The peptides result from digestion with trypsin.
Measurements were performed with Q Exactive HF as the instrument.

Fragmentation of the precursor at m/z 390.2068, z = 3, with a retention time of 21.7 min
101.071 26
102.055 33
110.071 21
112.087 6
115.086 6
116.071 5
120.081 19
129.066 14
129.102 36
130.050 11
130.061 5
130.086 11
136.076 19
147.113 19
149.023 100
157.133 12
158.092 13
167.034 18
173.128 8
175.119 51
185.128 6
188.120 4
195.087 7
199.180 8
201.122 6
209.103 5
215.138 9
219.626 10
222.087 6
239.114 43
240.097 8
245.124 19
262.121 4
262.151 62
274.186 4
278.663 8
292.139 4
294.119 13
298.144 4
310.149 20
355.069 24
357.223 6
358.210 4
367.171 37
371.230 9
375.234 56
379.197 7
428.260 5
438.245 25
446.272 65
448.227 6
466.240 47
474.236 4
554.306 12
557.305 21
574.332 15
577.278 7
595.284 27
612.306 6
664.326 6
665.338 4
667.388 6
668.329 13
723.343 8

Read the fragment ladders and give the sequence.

The precursor ion at m/z 390.2068 carries charge 3+, so its neutral mass is 1167.599 Da.

y ladder as read from the C-terminus, with water plus a proton (19.018) as the base:
y1 175.119: +156.101 = R
y2 262.151: +87.032 = S
y3 375.234: +113.083 = L/I
y4 446.272: +71.038 = A
y5 574.332: +128.060 = Q
Going from the last y ion to the whole peptide (MH+): 594.27 = a gap that this step does not resolve

Starting from a proton (1.007), the b series reads from the N-terminus:
b2 239.114: +238.107 = possibly H + T
b3 310.149: +71.035 = A
b4 367.171: +57.022 = G
b5 466.240: +99.069 = V
b6 595.284: +129.044 = E
b7 723.343: +128.059 = Q

Reading, N- to C-terminus: [238.107 Da]AGVEQALSR (unresolved stretches are given as masses). L = Leu or Ile.

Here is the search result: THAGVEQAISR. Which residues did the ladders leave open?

Gap 238.107 -> TH (238.107)
Whole peptide: calculated 1167.600 Da, measured 1167.599.

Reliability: secure, 99%
What each peak is: 101.071 (imm(Q)) | 102.055 (imm(E)) | 110.071 (imm(H)) | 112.087 (imm(R-NH3)) | 129.066 (int(AG)) | 157.133 (int(AI-CO)) | 158.092 (y1-NH3) | 173.128 (int(IS-CO)) | 175.119 (y1) | 185.128 (int(AI)) | 188.120 (y3(2+)) | 201.122 (int(IS)) | 209.103 (int(HA)) | 239.114 (b2) | 245.124 (y2-NH3) | 262.151 (y2) | 278.663 (y5-H2O(2+)) | 292.139 (b3-H2O) | 298.144 (b6(2+)) | 310.149 (b3) | 357.223 (y3-H2O) | 358.210 (y3-NH3) | 367.171 (b4) | 375.234 (y3) | 428.260 (y4-H2O) | 438.245 (a5) | 446.272 (y4) | 448.227 (b5-H2O) | 466.240 (b5) | 557.305 (y5-NH3) | 574.332 (y5) | 577.278 (b6-H2O) | 595.284 (b6) | 723.343 (b7)